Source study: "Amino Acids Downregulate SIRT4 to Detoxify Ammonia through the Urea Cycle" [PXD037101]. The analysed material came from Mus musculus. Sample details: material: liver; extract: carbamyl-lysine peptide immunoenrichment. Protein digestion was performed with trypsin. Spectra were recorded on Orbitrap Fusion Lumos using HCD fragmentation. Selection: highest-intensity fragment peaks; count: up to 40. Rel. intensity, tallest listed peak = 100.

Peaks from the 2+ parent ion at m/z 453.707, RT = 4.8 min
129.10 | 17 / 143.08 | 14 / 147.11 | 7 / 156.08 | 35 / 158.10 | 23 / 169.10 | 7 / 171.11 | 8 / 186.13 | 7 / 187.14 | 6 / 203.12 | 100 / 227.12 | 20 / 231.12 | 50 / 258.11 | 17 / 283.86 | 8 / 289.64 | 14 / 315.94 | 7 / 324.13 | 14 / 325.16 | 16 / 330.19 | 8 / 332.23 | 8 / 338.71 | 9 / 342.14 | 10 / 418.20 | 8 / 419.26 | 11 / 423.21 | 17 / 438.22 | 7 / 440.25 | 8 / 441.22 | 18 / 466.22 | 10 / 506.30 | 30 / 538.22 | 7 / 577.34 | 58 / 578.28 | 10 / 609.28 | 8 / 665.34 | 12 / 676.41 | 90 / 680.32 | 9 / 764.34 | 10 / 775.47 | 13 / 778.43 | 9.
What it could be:
1. AADAHVDAH - 0.99
Theoretical neutral mass: 905.3991 Da
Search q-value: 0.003
From protein: Adenosine kinase (Adk, P55264)
Location: 119-127
Protein's organism: Mus musculus
Measured neutral mass: 905.399 Da
Cleavage: one end was not made by the enzyme
Stretches of unproven order: none
Matched peaks: 143.08 b2; 156.08 y1; 227.12 y2; 258.11 b3; 289.64 y5^2; 324.13 y3-H2O; 325.16 y6^2; 342.14 y3; 418.20 y8^2; 423.21 y4-H2O; 438.22 a5; 441.22 y4; 466.22 b5; 578.28 y5; 680.32 b7; 764.34 y7